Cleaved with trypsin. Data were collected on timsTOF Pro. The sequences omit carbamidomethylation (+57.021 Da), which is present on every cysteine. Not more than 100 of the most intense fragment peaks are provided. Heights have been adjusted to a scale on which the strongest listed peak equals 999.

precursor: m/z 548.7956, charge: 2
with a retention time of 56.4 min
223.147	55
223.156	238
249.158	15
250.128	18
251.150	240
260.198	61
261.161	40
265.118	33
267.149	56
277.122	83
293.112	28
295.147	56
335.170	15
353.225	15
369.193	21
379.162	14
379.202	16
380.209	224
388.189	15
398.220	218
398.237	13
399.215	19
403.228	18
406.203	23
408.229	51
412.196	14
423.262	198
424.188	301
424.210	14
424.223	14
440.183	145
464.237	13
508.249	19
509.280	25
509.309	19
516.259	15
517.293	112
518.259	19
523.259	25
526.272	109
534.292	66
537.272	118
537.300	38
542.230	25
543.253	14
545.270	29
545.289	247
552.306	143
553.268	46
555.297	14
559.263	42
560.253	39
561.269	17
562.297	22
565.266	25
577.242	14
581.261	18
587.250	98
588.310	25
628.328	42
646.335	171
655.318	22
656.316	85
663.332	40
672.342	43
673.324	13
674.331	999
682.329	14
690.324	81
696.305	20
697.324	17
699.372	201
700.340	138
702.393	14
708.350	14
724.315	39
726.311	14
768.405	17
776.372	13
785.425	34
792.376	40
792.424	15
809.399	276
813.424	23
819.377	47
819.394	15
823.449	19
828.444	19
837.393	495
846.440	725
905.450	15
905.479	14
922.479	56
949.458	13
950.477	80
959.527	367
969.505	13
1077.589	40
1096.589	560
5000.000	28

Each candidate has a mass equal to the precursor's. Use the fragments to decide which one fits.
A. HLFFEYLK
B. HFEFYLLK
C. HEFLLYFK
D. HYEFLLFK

The answer is A. b and y ions matched to peaks: 12 for A, 5 for B, 2 for C and 4 for D.

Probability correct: 0.99
Explained peaks:
| m/z | ion |
|---|---|
| 223.16 | a2 |
| 251.15 | b2 |
| 260.20 | y2 |
| 261.16 | internal LF |
| 265.12 | internal EY-CO |
| 267.15 | internal FF-CO |
| 293.11 | internal EY |
| 295.15 | internal FF |
| 380.21 | b3-H2O |
| 398.22 | b3 |
| 408.23 | internal LFF |
| 423.26 | y3 |
| 424.19 | internal FFE |
| 440.18 | internal FEY |
| 517.29 | a4 |
| 534.29 | y4-H2O |
| 537.27 | internal LFFE |
| 545.29 | b4 |
| 552.31 | y4 |
| 553.27 | internal FEYL |
| 587.25 | internal FFEY |
| 646.34 | a5 |
| 656.32 | b5-H2O |
| 674.33 | b5 |
| 699.37 | y5 |
| 809.40 | a6 |
| 819.38 | b6-H2O |
| 837.39 | b6 |
| 846.44 | y6 |
| 922.48 | a7 |
| 950.48 | b7 |
| 959.53 | y7 |
| 1096.59 | prec |